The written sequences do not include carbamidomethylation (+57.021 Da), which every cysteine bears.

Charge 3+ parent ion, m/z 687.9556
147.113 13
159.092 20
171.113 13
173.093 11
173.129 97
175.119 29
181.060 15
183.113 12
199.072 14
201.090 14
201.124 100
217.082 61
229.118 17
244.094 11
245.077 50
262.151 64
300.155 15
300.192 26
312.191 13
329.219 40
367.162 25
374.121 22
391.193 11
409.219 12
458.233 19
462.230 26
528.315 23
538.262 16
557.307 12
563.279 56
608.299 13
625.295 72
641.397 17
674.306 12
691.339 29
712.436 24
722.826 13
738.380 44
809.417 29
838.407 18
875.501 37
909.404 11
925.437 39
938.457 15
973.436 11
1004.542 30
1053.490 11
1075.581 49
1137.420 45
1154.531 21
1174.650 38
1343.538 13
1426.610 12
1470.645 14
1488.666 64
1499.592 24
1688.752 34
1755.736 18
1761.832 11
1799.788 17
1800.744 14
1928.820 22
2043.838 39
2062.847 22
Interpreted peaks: 175.119 is y1; 217.082 is a2; 245.077 is b2; 262.151 is y2; 374.121 is b3; 391.193 is y3; 462.230 is y4; 563.279 is y5; 674.306 is y6-NH3; 691.339 is y6; 838.407 is y7; 909.404 is y16(2+); 925.437 is y8; 1137.420 is b10; 1470.645 is y13-H2O; 1488.666 is y13; 1499.592 is b13; 1688.752 is y15; 1799.788 is y16-H2O; 1928.820 is y17-H2O
Best candidate: DEEAEPVLTDSFQTAESR + a calcium ion in place of two protons (+37.947 Da) (site open)
Estimated confidence: 90%

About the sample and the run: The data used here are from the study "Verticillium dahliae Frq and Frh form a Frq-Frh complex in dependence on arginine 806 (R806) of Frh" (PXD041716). The biological source of the sample is Verticillium dahliae JR2. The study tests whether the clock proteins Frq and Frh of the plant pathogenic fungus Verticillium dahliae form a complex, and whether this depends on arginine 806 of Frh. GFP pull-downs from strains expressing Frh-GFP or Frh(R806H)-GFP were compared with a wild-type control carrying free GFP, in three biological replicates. Experimental condition: strain: JR2; material: mycelium; medium: simulated xylem medium; time: 2 days; extract: GFP pull-down eluate. The protein sample was treated with trypsin for digestion. Spectrometer: Q Exactive HF. Multiply charged fragments may be listed at their singly charged m/z, since the data were charge-deconvoluted.